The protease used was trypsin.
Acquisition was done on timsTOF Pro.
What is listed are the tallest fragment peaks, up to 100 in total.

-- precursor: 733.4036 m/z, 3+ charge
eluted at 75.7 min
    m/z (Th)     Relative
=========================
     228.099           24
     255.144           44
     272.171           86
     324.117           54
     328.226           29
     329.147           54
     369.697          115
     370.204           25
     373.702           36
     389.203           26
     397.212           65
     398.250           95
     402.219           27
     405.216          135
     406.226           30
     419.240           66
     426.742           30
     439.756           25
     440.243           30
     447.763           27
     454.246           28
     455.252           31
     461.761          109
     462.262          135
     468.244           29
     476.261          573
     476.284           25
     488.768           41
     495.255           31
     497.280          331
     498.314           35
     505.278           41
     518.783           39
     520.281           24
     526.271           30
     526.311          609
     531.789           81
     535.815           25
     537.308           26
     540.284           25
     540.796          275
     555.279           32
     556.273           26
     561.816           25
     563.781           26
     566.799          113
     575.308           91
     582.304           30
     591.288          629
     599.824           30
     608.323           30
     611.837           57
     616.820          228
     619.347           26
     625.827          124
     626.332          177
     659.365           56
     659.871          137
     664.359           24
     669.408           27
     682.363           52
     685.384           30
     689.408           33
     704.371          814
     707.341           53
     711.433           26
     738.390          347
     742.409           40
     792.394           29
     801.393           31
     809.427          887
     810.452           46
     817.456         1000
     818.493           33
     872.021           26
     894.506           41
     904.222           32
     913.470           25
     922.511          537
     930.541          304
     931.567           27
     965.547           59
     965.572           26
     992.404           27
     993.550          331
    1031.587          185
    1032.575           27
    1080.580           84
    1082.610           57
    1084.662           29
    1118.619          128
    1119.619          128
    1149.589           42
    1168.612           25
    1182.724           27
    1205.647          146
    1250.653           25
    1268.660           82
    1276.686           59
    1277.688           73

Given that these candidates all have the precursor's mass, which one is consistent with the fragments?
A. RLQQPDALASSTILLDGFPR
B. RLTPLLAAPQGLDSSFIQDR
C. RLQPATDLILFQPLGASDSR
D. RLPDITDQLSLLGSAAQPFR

RLQQPDALASSTILLDGFPR, listed as A. The counts of b and y ions that match are 24 for A, 1 for B, 1 for C and 2 for D.

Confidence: almost certain, 99%
Fragment assignments:
| m/z | ion |
|---|---|
| 272.171 | y2 |
| 419.240 | y3 |
| 476.261 | y4 |
| 591.288 | y5 |
| 704.371 | y6 |
| 817.456 | y7 |
| 930.541 | y8 |
| 1031.587 | y9 |
| 1118.619 | y10 |
| 1205.647 | y11 |
| 1276.686 | y12 |
| 398.250 | b3 |
| 526.311 | b4 |
| 738.390 | b6 |
| 369.697 | b6 2+ |
| 809.427 | b7 |
| 405.216 | b7 2+ |
| 922.511 | b8 |
| 461.761 | b8 2+ |
| 993.550 | b9 |
| 497.280 | b9 2+ |
| 1080.580 | b10 |
| 540.796 | b10 2+ |
| 1268.660 | b12 |
| 255.144 | y2-NH3 |
| 402.219 | y3-NH3 |
| 792.394 | b7-NH3 |
| 488.768 | b9-NH3 2+ |
| 531.789 | b10-H2O 2+ |
| 1149.589 | b11-H2O |
| 575.308 | b11-H2O 2+ |
| 1250.653 | b12-H2O |
| 625.827 | b12-H2O 2+ |
| 682.363 | b13-H2O 2+ |
| 498.314 | a4 |
| 965.547 | a9 |
| 389.203 | internal SSTI |
| 468.244 | internal PDALA |
| 555.279 | internal PDALAS |
| 626.332 | b12-H2O 2+ iso1 |
| 1119.619 | y10 iso1 |
| 1277.688 | y12 iso1 |